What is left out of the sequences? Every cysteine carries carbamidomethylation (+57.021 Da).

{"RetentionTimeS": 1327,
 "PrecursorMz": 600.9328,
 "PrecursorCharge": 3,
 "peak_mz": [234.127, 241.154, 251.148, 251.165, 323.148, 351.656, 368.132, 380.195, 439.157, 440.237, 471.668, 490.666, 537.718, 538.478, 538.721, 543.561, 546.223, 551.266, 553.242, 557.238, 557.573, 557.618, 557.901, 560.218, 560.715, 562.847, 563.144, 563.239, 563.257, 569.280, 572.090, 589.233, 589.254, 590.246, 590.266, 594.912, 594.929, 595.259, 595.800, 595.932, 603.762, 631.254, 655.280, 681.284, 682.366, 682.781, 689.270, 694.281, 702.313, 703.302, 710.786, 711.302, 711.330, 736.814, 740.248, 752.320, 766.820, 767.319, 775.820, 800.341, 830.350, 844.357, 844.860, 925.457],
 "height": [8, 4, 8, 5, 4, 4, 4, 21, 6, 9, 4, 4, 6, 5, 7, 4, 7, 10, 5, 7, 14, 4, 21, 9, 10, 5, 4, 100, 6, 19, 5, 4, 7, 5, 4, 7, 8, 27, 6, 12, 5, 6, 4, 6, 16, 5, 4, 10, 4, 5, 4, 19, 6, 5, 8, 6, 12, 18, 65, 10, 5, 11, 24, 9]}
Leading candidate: IHELESENELEQHR with a calcium ion in place of two protons (+37.947 Da) (unlocalised) 0.90
Fragment matches: 440.237 y3 +QHR, 569.280 y4 +E, 682.366 y5 +L, 925.457 y7 +NE, 590.246 y9++ +SE[Cation:Ca], 711.302 y11++ +LE, 775.820 y12++ +E, 844.357 y13++ +H, 563.239 y13+++, 251.148 b2 +IH, 380.195 b3 +E, 560.218 b9++, 681.284 b11++ +LE, 551.266 y4-H2O, 537.718 y8-H2O++, 766.820 y12-H2O++, 767.319 y12-NH3++, 594.929 precursor-H2O+++, 595.259 precursor-NH3+++, 560.715 b9++ 13C

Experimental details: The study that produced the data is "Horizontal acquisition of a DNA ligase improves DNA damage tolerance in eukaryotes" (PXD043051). The sample under study is from Adineta vaga. Sample details: material: whole animal soluble protein extract. Digested with trypsin. The instrument was timsTOF Pro.